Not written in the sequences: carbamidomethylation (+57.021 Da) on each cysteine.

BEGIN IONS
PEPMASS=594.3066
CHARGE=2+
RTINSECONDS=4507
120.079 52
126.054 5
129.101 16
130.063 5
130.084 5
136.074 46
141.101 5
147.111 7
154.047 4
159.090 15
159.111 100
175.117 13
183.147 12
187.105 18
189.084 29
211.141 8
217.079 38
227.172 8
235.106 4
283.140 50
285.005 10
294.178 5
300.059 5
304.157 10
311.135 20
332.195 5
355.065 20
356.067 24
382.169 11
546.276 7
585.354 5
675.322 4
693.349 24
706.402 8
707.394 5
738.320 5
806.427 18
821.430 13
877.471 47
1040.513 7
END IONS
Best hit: FYALFLEER (99%)
Chemical formula: C58H82N12O15 | Precursor error: -3.0 ppm
Peak assignments:
- y1, 175.117
- y2, 304.157
- y4, 546.276
- y5, 693.349
- y6, 806.427
- y7, 877.471
- y8, 1040.513
- b2, 311.135
- b3, 382.169
- a2, 283.140
- YA internal, 235.106
- ALF internal, 332.195
- Imm-F, 120.079
- Imm-Y, 136.074

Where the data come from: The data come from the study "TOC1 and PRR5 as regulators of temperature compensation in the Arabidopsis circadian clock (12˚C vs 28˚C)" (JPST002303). The sample comes from Arabidopsis thaliana. Enzyme: trypsin. Acquisition: HCD on Orbitrap Exploris 480.